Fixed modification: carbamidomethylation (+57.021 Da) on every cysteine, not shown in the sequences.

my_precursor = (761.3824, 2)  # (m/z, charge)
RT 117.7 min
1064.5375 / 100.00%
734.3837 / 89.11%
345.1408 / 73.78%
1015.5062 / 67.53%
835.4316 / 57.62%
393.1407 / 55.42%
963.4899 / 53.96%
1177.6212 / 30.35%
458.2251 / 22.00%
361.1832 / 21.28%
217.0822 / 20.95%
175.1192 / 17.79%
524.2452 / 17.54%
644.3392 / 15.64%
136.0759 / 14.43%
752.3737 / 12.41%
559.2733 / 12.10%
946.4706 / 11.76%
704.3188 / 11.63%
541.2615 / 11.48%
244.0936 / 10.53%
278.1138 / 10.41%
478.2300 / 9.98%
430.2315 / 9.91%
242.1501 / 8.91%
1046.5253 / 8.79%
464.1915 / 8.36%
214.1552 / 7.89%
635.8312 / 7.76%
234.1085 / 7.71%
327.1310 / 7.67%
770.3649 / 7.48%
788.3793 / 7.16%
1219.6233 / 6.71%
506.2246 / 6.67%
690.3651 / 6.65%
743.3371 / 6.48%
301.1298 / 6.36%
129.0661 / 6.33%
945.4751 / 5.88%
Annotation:
* 175.1192 = y1
* 361.1832 = y3
* 524.2452 = y4
* 734.3837 = y6
* 835.4316 = y7
* 963.4899 = y8
* 1064.5375 = y9
* 1177.6212 = y10
* 217.0822 = b2
* 345.1408 = b3
* 458.2251 = b4
* 559.2733 = b5
* 788.3793 = b7
* 945.4751 = y8-H2O
* 946.4706 = y8-NH3
* 1046.5253 = y9-H2O
* 644.3392 = y11-H2O 2+
* 327.1310 = b3-H2O
* 541.2615 = b5-H2O
* 770.3649 = b7-H2O
* 430.2315 = a4
* 752.3737 = prec-H2O 2+
* 214.1552 = int. QL-CO
* 242.1501 = int. QL
* 244.0936 = int. DQ
* 136.0759 = Y immonium
Leading candidate: TDQLTQTPLYGER
How sure: 0.99
Modified residues: none | Chemical formula: C65H104N18O24 | Calculated monoisotopic mass: 1520.7471 Da | Precursor mass error: +2.1 ppm | Share of listed intensity explained: 75% | Backbone bonds with an ion: 9 of 12 | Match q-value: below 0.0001 | Order not fixed by the main ion series: T1-D2, P8-L9, G11-E12
Probable co-eluting peptide: YNDIPLTPSESER/2 at m/z 760.87, with b2 278.1138, b3 393.1407, b4 506.2246, y6 704.3188, y9 1015.5062

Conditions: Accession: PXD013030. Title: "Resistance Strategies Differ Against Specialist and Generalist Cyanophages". Sample details: organism: Synechococcus; treatment: cyanophage infection. Digestion was done with trypsin. The spectra come from Q Exactive, and fragmentation was by HCD.